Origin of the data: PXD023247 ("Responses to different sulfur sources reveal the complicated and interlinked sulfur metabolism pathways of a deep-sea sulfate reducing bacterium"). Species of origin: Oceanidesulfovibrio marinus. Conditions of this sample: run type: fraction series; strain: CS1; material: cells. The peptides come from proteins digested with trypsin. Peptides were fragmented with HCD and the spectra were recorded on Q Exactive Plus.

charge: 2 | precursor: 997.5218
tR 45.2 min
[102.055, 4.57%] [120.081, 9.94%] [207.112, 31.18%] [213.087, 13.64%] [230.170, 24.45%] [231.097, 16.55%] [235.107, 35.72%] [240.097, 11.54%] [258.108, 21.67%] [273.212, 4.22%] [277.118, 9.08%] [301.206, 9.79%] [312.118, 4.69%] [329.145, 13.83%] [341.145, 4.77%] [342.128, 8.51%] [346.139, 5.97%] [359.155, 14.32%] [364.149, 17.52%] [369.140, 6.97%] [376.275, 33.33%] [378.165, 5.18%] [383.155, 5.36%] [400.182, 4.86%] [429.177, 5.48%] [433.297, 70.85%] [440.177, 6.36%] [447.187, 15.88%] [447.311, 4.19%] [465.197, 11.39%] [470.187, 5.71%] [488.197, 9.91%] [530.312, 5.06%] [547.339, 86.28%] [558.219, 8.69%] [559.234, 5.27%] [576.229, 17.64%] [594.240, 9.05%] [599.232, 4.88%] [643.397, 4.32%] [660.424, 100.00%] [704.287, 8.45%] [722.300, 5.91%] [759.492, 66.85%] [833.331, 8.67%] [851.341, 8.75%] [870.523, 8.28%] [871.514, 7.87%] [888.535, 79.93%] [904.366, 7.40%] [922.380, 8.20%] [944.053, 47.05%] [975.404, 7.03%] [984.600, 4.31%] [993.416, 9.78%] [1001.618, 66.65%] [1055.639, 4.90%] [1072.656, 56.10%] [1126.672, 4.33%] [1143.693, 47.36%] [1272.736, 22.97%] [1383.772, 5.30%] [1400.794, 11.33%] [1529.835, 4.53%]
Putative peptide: SFETEQEAALEVLNGK[TMT6plex] 0.99
Mass error: +4.2 ppm
Bond coverage: 14 of 15
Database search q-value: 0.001
Taxon: Oceanidesulfovibrio marinus
Residues whose order the peaks leave open: S1-F2
Interpreted peaks:
102.055 → immonium E
120.081 → immonium F
207.112 → a2
213.087 → internal-ET-H2O
230.170 → whole tag
231.097 → internal-ET
235.107 → b2
240.097 → internal-EQ-H2O
258.108 → internal-EQ
277.118 → internal-FE
329.145 → internal-QEA
341.145 → internal-TEQ-H2O
346.139 → b3-H2O
359.155 → internal-TEQ
364.149 → b3
376.275 → y1
378.165 → internal-FET
400.182 → internal-QEAA
433.297 → y2
447.187 → b4-H2O
465.197 → b4
488.197 → internal-ETEQ
530.312 → y3-NH3
547.339 → y3
576.229 → b5-H2O
594.240 → b5
643.397 → y4-NH3
660.424 → y4
704.287 → b6-H2O
722.300 → b6
759.492 → y5
833.331 → b7-H2O
851.341 → b7
870.523 → y6-H2O
871.514 → y6-NH3
888.535 → y6
904.366 → b8-H2O
922.380 → b8
975.404 → b9-H2O
984.600 → y7-NH3
993.416 → b9
1001.618 → y7
1072.656 → y8
1126.672 → y9-NH3
1143.693 → y9
1272.736 → y10
1383.772 → y11-NH3
1400.794 → y11
1529.835 → y12